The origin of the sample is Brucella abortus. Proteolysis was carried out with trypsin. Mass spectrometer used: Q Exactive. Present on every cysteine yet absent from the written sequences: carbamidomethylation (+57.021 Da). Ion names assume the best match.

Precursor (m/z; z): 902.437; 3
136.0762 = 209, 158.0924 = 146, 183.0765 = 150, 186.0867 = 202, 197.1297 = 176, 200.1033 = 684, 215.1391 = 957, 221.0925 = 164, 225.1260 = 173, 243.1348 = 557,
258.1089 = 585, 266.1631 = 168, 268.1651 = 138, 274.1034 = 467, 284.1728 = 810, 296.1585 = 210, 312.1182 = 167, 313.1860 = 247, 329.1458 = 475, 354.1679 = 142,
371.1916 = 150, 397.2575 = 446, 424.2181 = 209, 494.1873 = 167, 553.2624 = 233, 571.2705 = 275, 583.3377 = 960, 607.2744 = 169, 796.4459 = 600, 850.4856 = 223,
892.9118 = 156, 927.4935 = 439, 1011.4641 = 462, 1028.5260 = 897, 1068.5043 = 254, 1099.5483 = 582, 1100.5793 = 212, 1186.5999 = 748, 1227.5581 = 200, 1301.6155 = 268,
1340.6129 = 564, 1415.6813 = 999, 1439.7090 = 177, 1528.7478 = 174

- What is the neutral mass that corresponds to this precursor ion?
  2704.289 Da. Working: subtract the proton mass 1.00728 from the m/z, then multiply by 3.

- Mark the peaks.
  [(284.1728, "y2"), (397.2575, "y3"), (583.3377, "y4"), (796.4459, "y6"), (927.4935, "y7"), (1028.5260, "y8"), (1186.5999, "y10"), (1301.6155, "y11"), (1415.6813, "y12"), (1528.7478, "y13"), (1011.4641, "y18(2+)"), (243.1348, "b2"), (571.2705, "b5"), (266.1631, "y2-H2O"), (892.9118, "y16-NH3(2+)"), (225.1260, "b2-H2O"), (296.1585, "b3-H2O"), (424.2181, "b4-H2O"), (553.2624, "b5-H2O"), (215.1391, "a2"), (200.1033, "int AQ"), (221.0925, "int GY"), (258.1089, "int QE"), (274.1034, "int TGD"), (313.1860, "int LAQ"), (329.1458, "int AQE"), (371.1916, "int QEL"), (136.0762, "Imm-Y")]

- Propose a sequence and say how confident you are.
  ELAQELGYTGDINDSATMNVWLHK
Posterior probability: 99%

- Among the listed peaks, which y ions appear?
  y2, y3, y4, y6, y7, y8, y10, y11, y12, y13 and y18.

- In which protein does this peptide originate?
  DUF3597 domain-containing protein (BruAb2_0856, Q577D7), residues 90 to 113.

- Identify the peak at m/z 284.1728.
  Peak at m/z 284.1728, assigned y2: the last 2 residues (HK), charge 1+.

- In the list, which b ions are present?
  b2 and b5.